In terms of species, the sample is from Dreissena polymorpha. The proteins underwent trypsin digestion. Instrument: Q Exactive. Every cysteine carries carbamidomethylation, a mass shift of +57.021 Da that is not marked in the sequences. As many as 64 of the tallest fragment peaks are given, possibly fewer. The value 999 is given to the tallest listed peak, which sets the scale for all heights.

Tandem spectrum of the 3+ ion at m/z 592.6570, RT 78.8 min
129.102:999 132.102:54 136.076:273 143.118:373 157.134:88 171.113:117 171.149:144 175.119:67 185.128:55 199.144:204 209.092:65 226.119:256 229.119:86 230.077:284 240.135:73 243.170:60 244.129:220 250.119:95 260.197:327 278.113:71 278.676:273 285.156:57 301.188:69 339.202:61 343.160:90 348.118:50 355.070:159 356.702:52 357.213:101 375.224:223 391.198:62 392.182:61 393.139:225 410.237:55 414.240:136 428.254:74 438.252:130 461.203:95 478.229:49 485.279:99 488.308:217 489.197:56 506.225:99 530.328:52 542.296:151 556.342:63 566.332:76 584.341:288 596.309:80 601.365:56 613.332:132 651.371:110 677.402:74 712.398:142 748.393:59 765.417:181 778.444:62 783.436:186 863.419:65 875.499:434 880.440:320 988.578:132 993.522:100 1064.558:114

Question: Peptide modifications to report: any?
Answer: Nope.

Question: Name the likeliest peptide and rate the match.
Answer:
- GLKEGVQALDNYLDKL, very high

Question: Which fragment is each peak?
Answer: 132.102 [y1], 136.076 [Imm-Y], 143.118 [a2], 171.113 [b2], 243.170 [y2-NH3], 260.197 [y2], 285.156 [int GVQ], 343.160 [int LDN], 356.702 [b7++], 357.213 [y3-H2O], 375.224 [y3], 391.198 [int NYL], 392.182 [int YLD], 393.139 [int DNY], 410.237 [b4-H2O], 428.254 [b4], 485.279 [b5], 488.308 [y4], 506.225 [int LDNY], 556.342 [a6], 566.332 [b6-H2O], 584.341 [b6], 651.371 [y5], 712.398 [b7], 748.393 [y6-NH3], 765.417 [y6], 783.436 [b8], 863.419 [y7-NH3], 880.440 [y7], 993.522 [y8], 1064.558 [y9]